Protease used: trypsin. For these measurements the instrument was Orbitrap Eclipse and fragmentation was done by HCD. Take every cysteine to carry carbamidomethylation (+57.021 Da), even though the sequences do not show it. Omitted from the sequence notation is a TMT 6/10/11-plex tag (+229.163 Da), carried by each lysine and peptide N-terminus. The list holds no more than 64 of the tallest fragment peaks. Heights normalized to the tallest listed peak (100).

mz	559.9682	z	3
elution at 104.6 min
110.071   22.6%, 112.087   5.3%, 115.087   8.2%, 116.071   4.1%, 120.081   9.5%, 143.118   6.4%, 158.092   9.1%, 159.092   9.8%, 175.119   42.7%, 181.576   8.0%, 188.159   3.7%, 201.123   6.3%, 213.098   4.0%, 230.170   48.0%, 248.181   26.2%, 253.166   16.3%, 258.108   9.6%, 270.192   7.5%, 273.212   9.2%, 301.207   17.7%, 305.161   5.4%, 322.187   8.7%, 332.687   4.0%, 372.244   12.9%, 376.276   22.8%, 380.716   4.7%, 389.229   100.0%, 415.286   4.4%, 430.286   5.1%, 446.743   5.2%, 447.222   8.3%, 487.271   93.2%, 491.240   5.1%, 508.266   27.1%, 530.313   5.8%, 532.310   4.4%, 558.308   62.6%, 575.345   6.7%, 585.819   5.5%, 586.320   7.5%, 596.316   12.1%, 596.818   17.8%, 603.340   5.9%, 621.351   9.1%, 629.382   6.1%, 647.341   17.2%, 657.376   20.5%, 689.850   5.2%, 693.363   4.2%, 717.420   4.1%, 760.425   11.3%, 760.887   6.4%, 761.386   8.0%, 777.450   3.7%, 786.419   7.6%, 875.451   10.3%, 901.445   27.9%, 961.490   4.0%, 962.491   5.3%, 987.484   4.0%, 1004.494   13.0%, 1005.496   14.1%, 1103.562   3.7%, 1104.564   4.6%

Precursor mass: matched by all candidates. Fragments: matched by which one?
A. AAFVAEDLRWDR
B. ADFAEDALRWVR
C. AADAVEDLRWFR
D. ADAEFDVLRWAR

Option C, AADAVEDLRWFR.

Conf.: very strong
What each peak is: 112.087 [imm. R-NH3], 120.081 [imm. F], 158.092 [y(1)-NH3], 159.092 [imm. W], 175.119 [y(1)], 230.170 [tag ion], 258.108 [ADA internal], 270.192 [LR internal], 273.212 [a(1)], 301.207 [b(1)], 305.161 [y(2)-NH3], 322.187 [y(2)], 332.687 [y(4) 2+], 372.244 [b(2)], 380.716 [y(5)-NH3 2+], 389.229 [y(5) 2+], 446.743 [y(6) 2+], 487.271 [b(3)], 491.240 [y(3)-NH3], 508.266 [y(3)], 530.313 [a(4)], 558.308 [b(4)], 585.819 [b(9) 2+], 586.320 [b(9) 2+ M+1], 596.316 [y(9) 2+], 596.818 [y(9) 2+ M+1], 603.340 [LRWF internal], 629.382 [a(5)], 647.341 [y(4)-NH3], 657.376 [b(5)], 760.425 [y(5)-NH3], 777.450 [y(5)], 786.419 [b(6)], 875.451 [y(6)-NH3], 901.445 [b(7)], 1004.494 [y(7)-NH3], 1005.496 [y(7)-NH3 M+1], 1103.562 [y(8)-NH3], 1104.564 [y(8)-NH3 M+1]